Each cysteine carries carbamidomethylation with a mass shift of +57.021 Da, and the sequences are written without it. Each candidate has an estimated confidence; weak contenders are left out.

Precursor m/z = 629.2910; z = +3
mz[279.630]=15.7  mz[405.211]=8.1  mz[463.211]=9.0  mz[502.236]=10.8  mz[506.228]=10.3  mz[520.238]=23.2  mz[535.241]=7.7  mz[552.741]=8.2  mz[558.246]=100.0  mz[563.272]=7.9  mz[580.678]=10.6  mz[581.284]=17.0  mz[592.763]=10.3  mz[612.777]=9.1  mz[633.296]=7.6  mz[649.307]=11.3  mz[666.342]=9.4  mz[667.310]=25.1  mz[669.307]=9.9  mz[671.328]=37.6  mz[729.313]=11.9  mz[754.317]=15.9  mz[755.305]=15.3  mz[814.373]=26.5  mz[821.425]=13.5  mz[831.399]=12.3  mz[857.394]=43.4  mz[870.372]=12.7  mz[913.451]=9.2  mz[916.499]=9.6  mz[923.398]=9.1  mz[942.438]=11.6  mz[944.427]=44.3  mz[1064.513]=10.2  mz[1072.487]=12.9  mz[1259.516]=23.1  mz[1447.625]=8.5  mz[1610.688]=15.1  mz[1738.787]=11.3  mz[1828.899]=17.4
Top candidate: FKEDFFQSGEIGGHCK (firm)
Modified residues: only the fixed ones; Molecular formula: C84H120N22O26S; Monoisotopic mass: 1884.8465 Da; Mass error: +2.5 ppm; Intensity explained: 64%; Source protein: EGF domain-specific O-linked N-acetylglucosamine transferase (EOGT, Q5NDL2); Measured neutral mass: 1884.851 Da
Ions assigned:
mz[279.630]=15.7 [y5^2]  mz[405.211]=8.1 [b3]  mz[463.211]=9.0 [b7-17^2]  mz[502.236]=10.8 [b4-18]  mz[506.228]=10.3 [b8-18^2]  mz[520.238]=23.2 [b4]  mz[535.241]=7.7 [b9-17^2]  mz[552.741]=8.2 [?]  mz[558.246]=100.0 [y5]  mz[563.272]=7.9 [?]  mz[580.678]=10.6 [?]  mz[581.284]=17.0 [?]  mz[592.763]=10.3 [?]  mz[612.777]=9.1 [?]  mz[633.296]=7.6 [?]  mz[649.307]=11.3 [b5-18]  mz[666.342]=9.4 [?]  mz[667.310]=25.1 [b5]  mz[669.307]=9.9 [?]  mz[671.328]=37.6 [y6]  mz[729.313]=11.9 [?]  mz[754.317]=15.9 [?]  mz[755.305]=15.3 [?]  mz[814.373]=26.5 [b6]  mz[821.425]=13.5 [?]  mz[831.399]=12.3 [?]  mz[857.394]=43.4 [y8]  mz[870.372]=12.7 [b15^2]  mz[913.451]=9.2 [?]  mz[916.499]=9.6 [?]  mz[923.398]=9.1 [?]  mz[942.438]=11.6 [b7]  mz[944.427]=44.3 [y9]  mz[1064.513]=10.2 [?]  mz[1072.487]=12.9 [y10]  mz[1259.516]=23.1 [?]  mz[1447.625]=8.5 [?]  mz[1610.688]=15.1 [y14]  mz[1738.787]=11.3 [y15]  mz[1828.899]=17.4 [?]

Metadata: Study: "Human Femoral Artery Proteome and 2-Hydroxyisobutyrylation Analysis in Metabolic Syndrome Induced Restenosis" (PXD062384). In terms of species, the sample is from Homo sapiens. The digest was prepared with trypsin. Analysis was carried out on timsTOF Pro. Charge deconvolution was applied to those fragments whose charge was readable.